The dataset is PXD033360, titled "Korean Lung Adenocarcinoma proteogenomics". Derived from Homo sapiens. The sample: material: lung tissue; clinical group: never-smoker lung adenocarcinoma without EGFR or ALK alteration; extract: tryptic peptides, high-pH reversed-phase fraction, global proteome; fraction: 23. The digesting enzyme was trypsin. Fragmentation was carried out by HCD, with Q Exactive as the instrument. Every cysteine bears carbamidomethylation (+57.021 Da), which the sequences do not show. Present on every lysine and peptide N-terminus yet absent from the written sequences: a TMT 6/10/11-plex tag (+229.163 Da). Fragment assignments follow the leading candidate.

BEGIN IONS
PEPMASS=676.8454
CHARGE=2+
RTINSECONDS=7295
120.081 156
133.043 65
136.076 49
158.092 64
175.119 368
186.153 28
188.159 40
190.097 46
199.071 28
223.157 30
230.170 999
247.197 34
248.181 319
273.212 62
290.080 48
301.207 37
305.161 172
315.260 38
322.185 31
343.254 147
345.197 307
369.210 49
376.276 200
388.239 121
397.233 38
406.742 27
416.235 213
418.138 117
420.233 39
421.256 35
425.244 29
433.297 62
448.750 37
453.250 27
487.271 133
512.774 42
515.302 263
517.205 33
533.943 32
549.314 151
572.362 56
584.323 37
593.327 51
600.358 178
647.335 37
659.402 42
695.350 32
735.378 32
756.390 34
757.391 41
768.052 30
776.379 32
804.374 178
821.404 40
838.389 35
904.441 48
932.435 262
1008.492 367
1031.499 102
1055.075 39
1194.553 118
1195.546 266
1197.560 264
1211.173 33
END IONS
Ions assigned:
m/z 120.08: imm(F)
m/z 133.04: imm(C(cam))
m/z 158.09: y1-NH3+
m/z 175.12: y1+
m/z 230.17: tag ion
m/z 305.16: y2-NH3+
m/z 322.19: y2+
m/z 345.20: b1+
m/z 388.24: a2+
m/z 416.24: b2+
m/z 418.14: internal CEQ
m/z 421.26: y3+
m/z 515.30: b3+
m/z 517.21: internal VCEQ
m/z 549.31: y4+
m/z 776.38: a5+
m/z 804.37: b5+
m/z 838.39: y6+
m/z 904.44: a6+
m/z 932.44: b6+
m/z 1008.49: y8+
m/z 1031.50: b7+
Top candidate: DAVCEQVFR, near certain, 99%
Mods: only the fixed ones
Monoisotopic mass: 1351.6757 Da
Precursor error: +0.4 ppm
Matched intensity: 58%
Cleavages seen: 7 of 8
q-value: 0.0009
Protein match: Retinol-binding protein 5 (RBP5, P82980)
Residues: 124-132
Organism: Homo sapiens
Precursor neutral mass: 1351.676 Da
Order taken from the database: C4-E5